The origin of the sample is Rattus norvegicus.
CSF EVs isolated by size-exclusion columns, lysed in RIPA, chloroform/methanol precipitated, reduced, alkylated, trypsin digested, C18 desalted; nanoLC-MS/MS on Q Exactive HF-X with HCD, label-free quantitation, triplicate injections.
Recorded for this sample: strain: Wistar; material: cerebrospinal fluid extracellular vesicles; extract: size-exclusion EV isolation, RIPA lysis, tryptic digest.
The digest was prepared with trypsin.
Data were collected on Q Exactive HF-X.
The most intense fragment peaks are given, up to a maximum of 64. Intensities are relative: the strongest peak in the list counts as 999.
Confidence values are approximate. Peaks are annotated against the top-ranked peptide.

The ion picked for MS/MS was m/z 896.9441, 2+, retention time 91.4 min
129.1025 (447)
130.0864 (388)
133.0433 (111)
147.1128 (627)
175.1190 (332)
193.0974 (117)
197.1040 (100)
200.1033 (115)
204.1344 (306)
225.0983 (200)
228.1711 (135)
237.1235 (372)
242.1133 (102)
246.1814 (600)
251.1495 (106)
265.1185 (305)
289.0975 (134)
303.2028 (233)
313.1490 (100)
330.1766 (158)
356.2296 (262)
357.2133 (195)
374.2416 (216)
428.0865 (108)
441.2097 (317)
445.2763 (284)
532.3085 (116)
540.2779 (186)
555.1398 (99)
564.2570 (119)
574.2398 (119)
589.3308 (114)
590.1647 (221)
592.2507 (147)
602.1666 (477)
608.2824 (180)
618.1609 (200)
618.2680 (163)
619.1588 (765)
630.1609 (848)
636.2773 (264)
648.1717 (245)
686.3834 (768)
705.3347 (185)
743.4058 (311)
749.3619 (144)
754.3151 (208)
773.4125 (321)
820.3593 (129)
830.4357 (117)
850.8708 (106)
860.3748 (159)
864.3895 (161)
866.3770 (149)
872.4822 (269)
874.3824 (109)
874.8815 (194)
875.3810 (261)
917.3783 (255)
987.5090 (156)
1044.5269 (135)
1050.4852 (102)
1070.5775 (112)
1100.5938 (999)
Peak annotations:
686.3834,y(7)
147.1128,y(1)
246.1814,y(2)
129.1025,y(1)-H2O
130.0864,y(1)-NH3
237.1235,a(2)
773.4125,y(8)
441.2097,int PGSAQ
265.1185,b(2)
445.2763,y(4)
872.4822,y(9)
636.2773,b(5)
356.2296,y(3)-H2O
374.2416,y(3)
357.2133,y(3)-NH3
540.2779,int PGSAQV
608.2824,a(5)
618.2680,b(5)-H2O
749.3619,b(6)
228.1711,y(2)-H2O
1044.5269,y(10)
532.3085,y(5)
589.3308,y(6)
242.1133,int SPG
313.1490,int PGSA
Likeliest peptide: TYFSHID[+57.0215]VSPGSAQVK, moderate, 70%
Measured neutral mass: 1791.874 Da